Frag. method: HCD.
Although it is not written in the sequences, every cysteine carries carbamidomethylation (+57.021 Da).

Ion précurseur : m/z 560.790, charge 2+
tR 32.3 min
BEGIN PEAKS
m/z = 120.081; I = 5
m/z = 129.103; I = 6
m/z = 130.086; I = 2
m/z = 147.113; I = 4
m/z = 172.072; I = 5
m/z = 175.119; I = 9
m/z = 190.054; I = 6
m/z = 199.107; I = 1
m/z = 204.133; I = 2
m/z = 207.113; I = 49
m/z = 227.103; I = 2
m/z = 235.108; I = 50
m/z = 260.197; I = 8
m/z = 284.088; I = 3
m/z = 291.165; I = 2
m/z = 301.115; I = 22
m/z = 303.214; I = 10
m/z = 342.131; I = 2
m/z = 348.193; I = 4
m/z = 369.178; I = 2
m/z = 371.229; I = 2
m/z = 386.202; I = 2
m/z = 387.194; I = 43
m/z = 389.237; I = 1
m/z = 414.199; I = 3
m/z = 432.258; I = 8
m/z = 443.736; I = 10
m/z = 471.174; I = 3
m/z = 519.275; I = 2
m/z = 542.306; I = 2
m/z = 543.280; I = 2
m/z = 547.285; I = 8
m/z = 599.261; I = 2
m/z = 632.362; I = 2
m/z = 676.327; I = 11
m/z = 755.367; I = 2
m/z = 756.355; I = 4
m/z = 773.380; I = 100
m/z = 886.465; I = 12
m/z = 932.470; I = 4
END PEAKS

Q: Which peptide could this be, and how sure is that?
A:
1. SFLPEDEKR, 99%

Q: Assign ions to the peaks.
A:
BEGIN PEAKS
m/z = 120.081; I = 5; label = imm F
m/z = 129.103; I = 6; label = ?
m/z = 130.086; I = 2; label = ?
m/z = 147.113; I = 4; label = ?
m/z = 172.072; I = 5; label = ?
m/z = 175.119; I = 9; label = y1
m/z = 190.054; I = 6; label = ?
m/z = 199.107; I = 1; label = internal-PE-CO
m/z = 204.133; I = 2; label = ?
m/z = 207.113; I = 49; label = a2
m/z = 227.103; I = 2; label = internal-PE
m/z = 235.108; I = 50; label = b2
m/z = 260.197; I = 8; label = ?
m/z = 284.088; I = 3; label = ?
m/z = 291.165; I = 2; label = ?
m/z = 301.115; I = 22; label = ?
m/z = 303.214; I = 10; label = y2
m/z = 342.131; I = 2; label = internal-PED
m/z = 348.193; I = 4; label = b3
m/z = 369.178; I = 2; label = ?
m/z = 371.229; I = 2; label = ?
m/z = 386.202; I = 2; label = ?
m/z = 387.194; I = 43; label = y6++
m/z = 389.237; I = 1; label = ?
m/z = 414.199; I = 3; label = ?
m/z = 432.258; I = 8; label = y3
m/z = 443.736; I = 10; label = y7++
m/z = 471.174; I = 3; label = internal-PEDE
m/z = 519.275; I = 2; label = ?
m/z = 542.306; I = 2; label = ?
m/z = 543.280; I = 2; label = ?
m/z = 547.285; I = 8; label = y4
m/z = 599.261; I = 2; label = ?
m/z = 632.362; I = 2; label = ?
m/z = 676.327; I = 11; label = y5
m/z = 755.367; I = 2; label = y6-H2O
m/z = 756.355; I = 4; label = y6-NH3
m/z = 773.380; I = 100; label = y6
m/z = 886.465; I = 12; label = y7
m/z = 932.470; I = 4; label = ?
END PEAKS

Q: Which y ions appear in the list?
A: y1, y2, y3, y4, y5, y6 and y7.